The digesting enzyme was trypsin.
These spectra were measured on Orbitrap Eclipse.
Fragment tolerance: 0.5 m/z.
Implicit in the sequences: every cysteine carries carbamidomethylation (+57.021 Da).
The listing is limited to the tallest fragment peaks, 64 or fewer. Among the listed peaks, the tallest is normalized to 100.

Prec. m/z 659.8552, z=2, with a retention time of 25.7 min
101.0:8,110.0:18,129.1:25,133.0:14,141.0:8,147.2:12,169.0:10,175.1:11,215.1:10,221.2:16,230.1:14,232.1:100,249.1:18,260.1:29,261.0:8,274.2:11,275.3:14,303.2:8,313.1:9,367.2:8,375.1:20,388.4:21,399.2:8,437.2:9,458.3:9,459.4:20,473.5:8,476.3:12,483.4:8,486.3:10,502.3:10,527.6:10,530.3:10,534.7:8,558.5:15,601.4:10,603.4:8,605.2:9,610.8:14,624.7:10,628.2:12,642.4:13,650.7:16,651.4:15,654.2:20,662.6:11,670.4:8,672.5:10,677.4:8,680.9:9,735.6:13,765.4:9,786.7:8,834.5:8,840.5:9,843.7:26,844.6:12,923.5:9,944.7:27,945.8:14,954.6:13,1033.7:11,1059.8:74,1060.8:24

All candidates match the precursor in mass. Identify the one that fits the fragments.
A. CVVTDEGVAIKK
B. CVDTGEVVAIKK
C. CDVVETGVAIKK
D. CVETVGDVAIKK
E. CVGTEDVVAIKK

B, i.e. CVDTGEVVAIKK. Matched ions (b and y): 8 for A, 14 for B, 8 for C, 8 for D and 10 for E.

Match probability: 0.99
Peaks accounted for: 147.2 (y1) | 275.3 (y2) | 388.4 (y3) | 459.4 (y4) | 558.5 (y5) | 786.7 (y7) | 843.7 (y8) | 944.7 (y9) | 1059.8 (y10) | 530.3 (y10++) | 260.1 (b2) | 375.1 (b3) | 476.3 (b4) | 129.1 (y1-H2O) | 458.3 (b4-H2O) | 133.0 (a1) | 232.1 (a2) | 844.6 (y8 M+1) | 945.8 (y9 M+1) | 1060.8 (y10 M+1)